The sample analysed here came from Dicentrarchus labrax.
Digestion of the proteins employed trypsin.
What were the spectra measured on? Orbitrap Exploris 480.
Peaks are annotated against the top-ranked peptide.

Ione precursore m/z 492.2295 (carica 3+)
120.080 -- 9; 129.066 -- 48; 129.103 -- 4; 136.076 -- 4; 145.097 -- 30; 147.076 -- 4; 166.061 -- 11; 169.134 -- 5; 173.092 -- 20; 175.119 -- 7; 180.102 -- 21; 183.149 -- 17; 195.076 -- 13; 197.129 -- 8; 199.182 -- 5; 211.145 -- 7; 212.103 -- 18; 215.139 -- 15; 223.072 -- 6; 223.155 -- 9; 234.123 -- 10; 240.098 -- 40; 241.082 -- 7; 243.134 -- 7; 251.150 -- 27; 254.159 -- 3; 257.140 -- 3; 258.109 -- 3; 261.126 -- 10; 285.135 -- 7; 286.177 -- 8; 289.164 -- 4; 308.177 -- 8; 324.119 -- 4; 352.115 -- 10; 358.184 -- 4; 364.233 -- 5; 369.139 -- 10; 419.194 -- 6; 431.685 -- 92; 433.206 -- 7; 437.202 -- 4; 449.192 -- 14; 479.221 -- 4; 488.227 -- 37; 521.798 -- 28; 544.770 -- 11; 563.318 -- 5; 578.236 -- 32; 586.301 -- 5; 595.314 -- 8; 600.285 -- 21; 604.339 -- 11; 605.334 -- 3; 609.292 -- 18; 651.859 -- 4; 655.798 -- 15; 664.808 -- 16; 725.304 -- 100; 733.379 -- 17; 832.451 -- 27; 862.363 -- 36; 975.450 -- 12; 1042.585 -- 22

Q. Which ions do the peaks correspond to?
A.
120.080: F immonium
175.119: y1
215.139: internal EI-CO
223.155: internal LH-CO
240.098: b2-H2O
241.082: b2-NH3
243.134: internal EI
251.150: internal LH
257.140: internal HF-CO
258.109: b2
285.135: internal HF
289.164: y2
364.233: internal ILH
369.139: b3-H2O
431.685: y6++
449.192: y3
479.221: y7-H2O++
488.227: y7++
544.770: y8++
578.236: y4
595.314: b5-H2O
600.285: y9-H2O++
609.292: y9++
664.808: y10-NH3++
725.304: y5
862.363: y6
975.450: y7

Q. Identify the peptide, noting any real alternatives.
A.
1. EQEILHFEC(+57.02)NR	99%
Likely also present: TALM(+15.99)PIVESVRDK/3 at m/z 492.27, with b2 173.092, b3 286.177, y5 604.339, y6 733.379, y7 832.451, y9 1042.585